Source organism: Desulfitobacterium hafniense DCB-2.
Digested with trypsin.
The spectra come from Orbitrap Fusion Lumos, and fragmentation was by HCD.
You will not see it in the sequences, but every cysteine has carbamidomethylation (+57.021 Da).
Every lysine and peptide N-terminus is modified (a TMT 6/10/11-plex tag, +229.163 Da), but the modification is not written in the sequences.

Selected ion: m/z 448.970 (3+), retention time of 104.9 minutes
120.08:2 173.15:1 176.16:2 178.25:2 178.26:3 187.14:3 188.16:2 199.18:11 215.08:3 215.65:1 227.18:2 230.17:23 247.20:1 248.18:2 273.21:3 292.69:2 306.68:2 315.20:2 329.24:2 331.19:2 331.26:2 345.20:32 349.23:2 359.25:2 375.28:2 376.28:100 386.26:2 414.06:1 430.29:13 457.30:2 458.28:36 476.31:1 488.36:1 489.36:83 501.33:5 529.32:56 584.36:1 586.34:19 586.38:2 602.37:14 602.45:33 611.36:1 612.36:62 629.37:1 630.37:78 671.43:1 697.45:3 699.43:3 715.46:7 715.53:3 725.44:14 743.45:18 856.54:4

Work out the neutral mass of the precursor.
Subtract 1.00728 from the m/z and multiply the result by 3: 1343.888 Da.

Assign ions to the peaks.
internal IL-CO at 199.18, internal IL at 227.18, intact tag at 230.17, b1 at 345.20, y1-NH3 at 359.25, y1 at 376.28, a2 at 430.29, b2 at 458.28, y2 at 489.36, a3 at 501.33, b3 at 529.32, a4 at 602.37, y3 at 602.45, b4-H2O at 612.36, b4 at 630.37, a5 at 715.46, y4 at 715.53, b5-H2O at 725.44, b5 at 743.45, b6 at 856.54

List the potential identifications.
- DIATILIK (near certain)

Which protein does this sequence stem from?
Arginine--tRNA ligase (argS, B8FZ89), residues 67 to 74.